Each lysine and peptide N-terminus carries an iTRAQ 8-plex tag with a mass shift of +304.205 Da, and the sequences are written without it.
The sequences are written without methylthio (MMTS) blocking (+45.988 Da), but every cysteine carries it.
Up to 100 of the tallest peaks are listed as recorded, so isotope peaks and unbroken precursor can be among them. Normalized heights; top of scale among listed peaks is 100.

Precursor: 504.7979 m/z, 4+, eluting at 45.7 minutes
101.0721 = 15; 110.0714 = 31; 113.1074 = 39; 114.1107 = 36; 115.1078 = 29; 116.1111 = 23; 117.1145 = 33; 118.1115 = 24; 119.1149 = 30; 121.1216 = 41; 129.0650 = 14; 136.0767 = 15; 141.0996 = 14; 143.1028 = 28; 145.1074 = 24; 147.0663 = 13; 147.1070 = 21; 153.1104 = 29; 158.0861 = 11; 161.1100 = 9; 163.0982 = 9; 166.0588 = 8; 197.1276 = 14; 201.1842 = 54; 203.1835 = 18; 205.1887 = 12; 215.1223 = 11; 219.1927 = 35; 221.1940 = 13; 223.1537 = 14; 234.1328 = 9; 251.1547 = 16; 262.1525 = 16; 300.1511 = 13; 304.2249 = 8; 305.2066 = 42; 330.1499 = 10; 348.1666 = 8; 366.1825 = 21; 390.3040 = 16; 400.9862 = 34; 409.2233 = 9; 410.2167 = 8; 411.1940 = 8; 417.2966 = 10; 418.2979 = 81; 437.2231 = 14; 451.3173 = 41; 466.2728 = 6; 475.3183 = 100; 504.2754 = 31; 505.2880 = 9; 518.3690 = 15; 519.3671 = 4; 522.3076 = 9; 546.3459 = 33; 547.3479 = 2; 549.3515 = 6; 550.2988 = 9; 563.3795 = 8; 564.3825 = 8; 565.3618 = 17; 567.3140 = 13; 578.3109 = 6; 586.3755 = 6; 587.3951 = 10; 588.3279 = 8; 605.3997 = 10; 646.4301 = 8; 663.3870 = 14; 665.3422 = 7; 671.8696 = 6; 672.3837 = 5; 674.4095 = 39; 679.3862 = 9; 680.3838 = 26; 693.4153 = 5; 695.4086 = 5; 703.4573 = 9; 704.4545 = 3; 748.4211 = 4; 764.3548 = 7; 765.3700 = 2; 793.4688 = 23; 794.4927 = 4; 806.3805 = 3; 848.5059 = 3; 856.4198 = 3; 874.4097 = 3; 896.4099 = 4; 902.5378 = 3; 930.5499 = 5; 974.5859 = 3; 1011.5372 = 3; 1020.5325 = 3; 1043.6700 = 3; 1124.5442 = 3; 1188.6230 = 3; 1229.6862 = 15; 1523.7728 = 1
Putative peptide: LGAQLADLHLDNK, firm, 99%
Mods: only the fixed ones | Precursor mass error: -0.0 ppm | Explained intensity: 46% | Bonds covered: 10 of 12 | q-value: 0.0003 | Protein: Ketosamine-3-kinase (FN3KRP, Q9HA64) | Organism: Homo sapiens | Observed mass: 2015.162 Da | Residues whose order the peaks leave open: A6-D7, L8-H9
Assignments: immonium Q 101.0721, immonium H 110.0714, reporter ion 113.1074, reporter ion 114.1107, reporter ion 115.1078, reporter ion 116.1111, reporter ion 117.1145, reporter ion 118.1115, reporter ion 119.1149, reporter ion 121.1216, a1 390.3040, b1 418.2979, y1 451.3173, b2 475.3183, a3 518.3690, y6++ 522.3076, b3 546.3459, y2-H2O 547.3479, y2 565.3618, b4 674.4095, y3 680.3838, y4 793.4688, y8 1229.6862

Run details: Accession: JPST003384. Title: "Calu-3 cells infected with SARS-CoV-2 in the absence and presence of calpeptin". Sample species: Homo sapiens. The sample: strain: Calu-3; material: cells. Proteolysis: trypsin. MS instrument: TripleTOF 5600.